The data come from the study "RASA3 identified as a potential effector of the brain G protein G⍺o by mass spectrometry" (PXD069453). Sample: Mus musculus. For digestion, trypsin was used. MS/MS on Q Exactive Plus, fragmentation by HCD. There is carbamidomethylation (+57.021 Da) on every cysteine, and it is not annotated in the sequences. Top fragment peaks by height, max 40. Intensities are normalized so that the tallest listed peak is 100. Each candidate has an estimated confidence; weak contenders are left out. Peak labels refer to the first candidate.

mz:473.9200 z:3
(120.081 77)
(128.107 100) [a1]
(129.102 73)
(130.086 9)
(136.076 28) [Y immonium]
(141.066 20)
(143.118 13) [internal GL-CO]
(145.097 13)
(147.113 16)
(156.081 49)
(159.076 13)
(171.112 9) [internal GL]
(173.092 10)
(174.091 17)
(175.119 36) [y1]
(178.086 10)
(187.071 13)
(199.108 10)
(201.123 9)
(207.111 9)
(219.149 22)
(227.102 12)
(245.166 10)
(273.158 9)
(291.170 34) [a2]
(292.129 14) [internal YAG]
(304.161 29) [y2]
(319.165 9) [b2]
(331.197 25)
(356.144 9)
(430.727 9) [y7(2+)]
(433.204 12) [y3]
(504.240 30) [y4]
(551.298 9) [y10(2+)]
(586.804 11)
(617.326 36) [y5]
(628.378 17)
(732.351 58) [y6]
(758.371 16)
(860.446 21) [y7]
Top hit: [+42.0106]-LYAGLKDLAEER [fairly high, 85%]
Mods: acetylation on the N-terminus
Elemental formula: C63H102N16O21
Monoisotopic mass: 1418.7405 Da
Error: -1.7 ppm
Matched intensity: 48%
Neutral mass: 1418.738 Da